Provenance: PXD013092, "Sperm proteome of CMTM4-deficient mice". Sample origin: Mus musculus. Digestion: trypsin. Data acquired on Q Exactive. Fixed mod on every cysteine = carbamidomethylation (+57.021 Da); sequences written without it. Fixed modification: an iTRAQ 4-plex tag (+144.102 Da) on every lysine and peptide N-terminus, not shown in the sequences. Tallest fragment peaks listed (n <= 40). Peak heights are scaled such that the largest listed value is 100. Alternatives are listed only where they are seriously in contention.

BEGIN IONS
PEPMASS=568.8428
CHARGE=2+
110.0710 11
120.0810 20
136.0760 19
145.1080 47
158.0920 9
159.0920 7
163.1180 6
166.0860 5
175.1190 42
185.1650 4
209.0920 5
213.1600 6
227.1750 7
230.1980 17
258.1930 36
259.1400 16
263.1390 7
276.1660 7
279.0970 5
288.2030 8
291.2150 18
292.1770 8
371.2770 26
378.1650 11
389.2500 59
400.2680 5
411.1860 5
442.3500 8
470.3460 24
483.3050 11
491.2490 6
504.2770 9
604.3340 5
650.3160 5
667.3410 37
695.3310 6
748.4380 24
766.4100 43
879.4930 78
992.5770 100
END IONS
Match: LLVYDITR
Match confidence: 99%
Other candidates: nothing close
Modifications: only the fixed ones
Chemical formula: C50[13C]3H89N12[15N]O14
Calculated mass: 1135.6723 Da
Mass error: -1.1 ppm
Bond coverage: 7 of 7
Order not fixed by the main ion series: none
Ions assigned: y7 879.4930; y3 389.2500; tag ion 145.1080; y6 766.4100; y1 175.1190; y5 667.3410; b1 258.1930; b2 371.2770; b5 748.4380; b3 470.3460; imm Y 136.0760; a1 230.1980; y2-NH3 259.1400; internal VYD 378.1650; y4 504.2770; y1-NH3 158.0920; a3 442.3500; internal VY 263.1390; y2 276.1660; internal LVYD 491.2490; internal LV 213.1600; y5-NH3 650.3160; internal YD 279.0970; internal LV-CO 185.1650